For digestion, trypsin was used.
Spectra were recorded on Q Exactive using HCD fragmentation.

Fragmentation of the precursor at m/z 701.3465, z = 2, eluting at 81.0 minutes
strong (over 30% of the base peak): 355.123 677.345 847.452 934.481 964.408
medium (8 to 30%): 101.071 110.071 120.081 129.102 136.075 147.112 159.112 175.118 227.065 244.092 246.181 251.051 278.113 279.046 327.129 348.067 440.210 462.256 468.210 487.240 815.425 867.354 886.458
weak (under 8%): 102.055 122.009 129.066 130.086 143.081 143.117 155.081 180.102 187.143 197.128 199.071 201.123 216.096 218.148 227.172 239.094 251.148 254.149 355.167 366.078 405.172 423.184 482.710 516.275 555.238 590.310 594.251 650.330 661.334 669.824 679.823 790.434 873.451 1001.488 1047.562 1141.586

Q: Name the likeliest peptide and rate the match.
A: (pyro)-QDQISGLSQSEVK
Match probability: 99%

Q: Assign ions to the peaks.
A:
- 101.071: imm. Q
- 102.055: imm. E
- 129.102: y1-H2O
- 130.086: y1-NH3
- 147.112: y1
- 199.071: a2
- 201.123: int IS
- 216.096: int SQ
- 227.065: b2
- 244.092: int DQ
- 246.181: y2
- 327.129: a3
- 355.123: b3
- 440.210: a4
- 462.256: y4
- 468.210: b4
- 555.238: b5
- 590.310: y5
- 594.251: b6-H2O
- 677.345: y6
- 790.434: y7
- 847.452: y8
- 934.481: y9
- 1047.562: y10

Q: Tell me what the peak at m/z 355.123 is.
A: mz=355.123; ion=b3; description=the first 3 residues (QDQ), charge 1+

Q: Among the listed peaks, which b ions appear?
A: b2, b3, b4 and b5.

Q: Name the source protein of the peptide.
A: Protein SCAF11 (SCAF11, Q99590), residues 526 to 538.

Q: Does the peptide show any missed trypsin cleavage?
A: No site was missed.